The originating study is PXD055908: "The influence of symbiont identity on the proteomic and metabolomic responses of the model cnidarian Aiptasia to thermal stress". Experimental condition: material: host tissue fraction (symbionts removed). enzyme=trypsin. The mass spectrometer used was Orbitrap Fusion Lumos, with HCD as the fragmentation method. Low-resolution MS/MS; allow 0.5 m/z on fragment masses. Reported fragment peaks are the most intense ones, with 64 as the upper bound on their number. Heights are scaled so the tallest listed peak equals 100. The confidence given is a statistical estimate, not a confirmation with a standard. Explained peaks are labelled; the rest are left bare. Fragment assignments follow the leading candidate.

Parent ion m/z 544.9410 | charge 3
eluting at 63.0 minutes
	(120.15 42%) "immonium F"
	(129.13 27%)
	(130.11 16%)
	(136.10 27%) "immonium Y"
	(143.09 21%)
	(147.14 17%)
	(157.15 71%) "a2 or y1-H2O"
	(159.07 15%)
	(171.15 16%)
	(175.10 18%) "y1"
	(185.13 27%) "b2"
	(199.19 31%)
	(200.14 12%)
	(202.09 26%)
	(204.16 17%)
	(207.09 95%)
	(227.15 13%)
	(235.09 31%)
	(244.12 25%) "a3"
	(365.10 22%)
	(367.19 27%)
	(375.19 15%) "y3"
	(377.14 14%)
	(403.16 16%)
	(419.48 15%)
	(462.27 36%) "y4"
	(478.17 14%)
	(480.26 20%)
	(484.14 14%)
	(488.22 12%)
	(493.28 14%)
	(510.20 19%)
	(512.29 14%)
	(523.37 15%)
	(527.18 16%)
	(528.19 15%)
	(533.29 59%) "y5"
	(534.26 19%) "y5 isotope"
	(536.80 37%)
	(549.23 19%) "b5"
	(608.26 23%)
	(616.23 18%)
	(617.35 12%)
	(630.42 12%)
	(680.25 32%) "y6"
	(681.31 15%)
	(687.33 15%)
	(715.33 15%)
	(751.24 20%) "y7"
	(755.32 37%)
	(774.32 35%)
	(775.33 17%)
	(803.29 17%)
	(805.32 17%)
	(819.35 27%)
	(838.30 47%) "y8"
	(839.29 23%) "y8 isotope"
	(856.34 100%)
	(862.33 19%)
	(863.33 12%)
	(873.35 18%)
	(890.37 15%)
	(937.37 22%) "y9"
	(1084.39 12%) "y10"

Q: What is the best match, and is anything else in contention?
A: AISNYFVSAM(+15.99)ASSIR
Conf.: 0.99
Not ruled out: none

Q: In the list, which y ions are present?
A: y1, y3, y4, y5, y6, y7, y8, y9 and y10.

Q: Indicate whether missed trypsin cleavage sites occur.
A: Zero.

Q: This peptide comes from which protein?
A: Macro domain-containing protein (A0A913XVY8), residues 330 to 344.